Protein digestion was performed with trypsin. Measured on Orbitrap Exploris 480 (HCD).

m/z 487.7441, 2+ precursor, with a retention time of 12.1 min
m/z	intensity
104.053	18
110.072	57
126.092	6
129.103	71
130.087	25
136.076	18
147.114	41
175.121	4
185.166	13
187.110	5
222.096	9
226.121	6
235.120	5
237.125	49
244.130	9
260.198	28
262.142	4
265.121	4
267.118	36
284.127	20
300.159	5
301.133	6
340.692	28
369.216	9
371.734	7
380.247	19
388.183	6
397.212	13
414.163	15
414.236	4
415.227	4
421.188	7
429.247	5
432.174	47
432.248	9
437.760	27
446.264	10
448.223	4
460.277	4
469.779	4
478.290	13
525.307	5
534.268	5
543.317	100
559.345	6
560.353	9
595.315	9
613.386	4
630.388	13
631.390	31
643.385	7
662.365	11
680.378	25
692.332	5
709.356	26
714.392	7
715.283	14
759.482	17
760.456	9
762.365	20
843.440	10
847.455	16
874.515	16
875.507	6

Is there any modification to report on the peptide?
No modification to report.

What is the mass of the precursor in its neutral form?
973.474 Da, which is the difference m/z − 1.00728 multiplied by 2.

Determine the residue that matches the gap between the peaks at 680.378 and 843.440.
A gap of 163.062 fits tyrosine (Y), residue mass 163.063.

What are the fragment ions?
543.317 y5
129.103 y1-H2O
110.072 Imm-H
432.174 b3
147.114 y1
267.118 a2
340.692 y6(2+)
260.198 y2
680.378 y6
130.087 y1-NH3
284.127 int. PGE
136.076 Imm-Y
104.053 Imm-M
414.163 b3-H2O
397.212 int. PGEI
662.365 y6-H2O
843.440 y7
446.264 y4
421.188 int. HPGE
301.133 int. YH
525.307 y5-H2O
300.159 int. GEI
235.120 int. HP

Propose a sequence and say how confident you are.
1) MYHPGEIK [almost certain, 99%]

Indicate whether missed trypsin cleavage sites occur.
None were missed.